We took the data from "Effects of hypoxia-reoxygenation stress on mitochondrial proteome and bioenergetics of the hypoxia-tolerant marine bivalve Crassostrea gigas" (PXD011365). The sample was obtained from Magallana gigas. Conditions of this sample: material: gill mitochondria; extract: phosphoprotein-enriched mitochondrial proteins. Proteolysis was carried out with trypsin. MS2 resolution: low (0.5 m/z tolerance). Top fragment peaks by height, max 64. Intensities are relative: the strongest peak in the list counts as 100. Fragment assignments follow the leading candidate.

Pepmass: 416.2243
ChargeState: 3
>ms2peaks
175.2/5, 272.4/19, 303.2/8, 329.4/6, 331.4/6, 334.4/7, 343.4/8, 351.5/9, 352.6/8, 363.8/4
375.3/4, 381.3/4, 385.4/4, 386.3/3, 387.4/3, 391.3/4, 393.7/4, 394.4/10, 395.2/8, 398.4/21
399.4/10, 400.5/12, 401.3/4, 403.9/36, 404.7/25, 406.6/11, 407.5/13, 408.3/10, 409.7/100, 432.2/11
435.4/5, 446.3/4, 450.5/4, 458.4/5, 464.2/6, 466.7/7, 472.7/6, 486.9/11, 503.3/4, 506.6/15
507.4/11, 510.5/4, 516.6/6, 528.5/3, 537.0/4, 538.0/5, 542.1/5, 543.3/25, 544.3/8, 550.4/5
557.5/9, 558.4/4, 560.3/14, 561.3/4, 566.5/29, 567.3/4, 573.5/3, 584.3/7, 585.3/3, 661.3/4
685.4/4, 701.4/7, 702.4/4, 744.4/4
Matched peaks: {"175.2": "y1", "303.2": "y2", "432.2": "y3", "503.3": "y4", "560.3": "y10(2+)", "543.3": "b5", "272.4": "b5(2+)", "744.4": "b7", "394.4": "b4-H2O", "544.3": "b5 M+1"}
Assignment: KGLIMSNAEQR (confidence 95%)
Mods: none; Theoretical neutral mass: 1245.6500 Da; Precursor mass error: +0.9 ppm; Bonds covered: 6 of 10; Measured neutral mass: 1245.651 Da